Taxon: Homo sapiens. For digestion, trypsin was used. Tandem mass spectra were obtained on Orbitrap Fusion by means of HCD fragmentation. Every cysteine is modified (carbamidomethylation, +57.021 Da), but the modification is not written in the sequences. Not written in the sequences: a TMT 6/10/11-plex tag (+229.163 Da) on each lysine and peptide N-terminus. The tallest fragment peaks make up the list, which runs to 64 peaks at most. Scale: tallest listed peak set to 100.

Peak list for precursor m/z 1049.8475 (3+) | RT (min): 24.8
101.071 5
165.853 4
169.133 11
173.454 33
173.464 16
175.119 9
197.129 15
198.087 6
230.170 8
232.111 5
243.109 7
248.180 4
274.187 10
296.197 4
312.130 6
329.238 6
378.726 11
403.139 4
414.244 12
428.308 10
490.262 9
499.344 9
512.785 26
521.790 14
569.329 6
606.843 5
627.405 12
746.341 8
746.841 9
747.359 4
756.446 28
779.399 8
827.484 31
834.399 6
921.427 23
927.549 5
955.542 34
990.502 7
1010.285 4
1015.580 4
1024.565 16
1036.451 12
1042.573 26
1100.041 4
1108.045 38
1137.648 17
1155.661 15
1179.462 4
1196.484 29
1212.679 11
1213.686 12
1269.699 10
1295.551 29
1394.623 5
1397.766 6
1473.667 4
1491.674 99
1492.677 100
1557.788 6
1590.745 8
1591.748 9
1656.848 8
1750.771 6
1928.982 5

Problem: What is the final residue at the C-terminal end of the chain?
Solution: Arginine, R.

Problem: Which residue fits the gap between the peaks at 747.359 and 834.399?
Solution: Measured gap 87.040 versus residue mass 87.032: a match to serine (S).

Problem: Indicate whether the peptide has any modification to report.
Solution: No, nothing to report.

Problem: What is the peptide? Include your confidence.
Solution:
1. VVAQEAQSLGGQCVPVVCDSSQESEVR | confident, 99%

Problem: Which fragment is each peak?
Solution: 1492.677 = y13 isotope; 1491.674 = y13; 955.542 = b7; 827.484 = b6; 1196.484 = y10; 1295.551 = y11; 756.446 = b5; 1042.573 = b8; 921.427 = y8; 1137.648 = b9-H2O; 1024.565 = b8-H2O; 1155.661 = b9; 197.129 = VP internal; 1036.451 = y9; 1213.686 = b10 isotope; 627.405 = b4; 1212.679 = b10; 169.133 = VP-CO internal; 428.308 = b2; 274.187 = y2; 1269.699 = b11; 1591.748 = y14 isotope; 175.119 = y1; 490.262 = y4; 746.841 = y13++ isotope; 499.344 = b3; 746.341 = y13++; 230.170 = whole tag; 1590.745 = y14; 1656.848 = b14; 243.109 = GGQ internal; 1750.771 = y15; 1397.766 = b12; 329.238 = b1; 834.399 = y7; 1557.788 = b13; 1394.623 = y12; 101.071 = imm Q; 927.549 = a7; 747.359 = y6; 1473.667 = y13-H2O; 296.197 = VPV internal; 403.139 = GGQC internal; 1179.462 = y10-NH3

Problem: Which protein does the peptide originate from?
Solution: Dehydrogenase/reductase SDR family member 1 (DHRS1, Q96LJ7), residues 46 to 72.

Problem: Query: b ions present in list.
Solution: b1, b2, b3, b4, b5, b6, b7, b8, b9, b10, b11, b12, b13 and b14.

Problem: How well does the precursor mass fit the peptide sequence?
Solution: The theoretical value, m/z 1049.8464, yields a relative error of +1.0 ppm.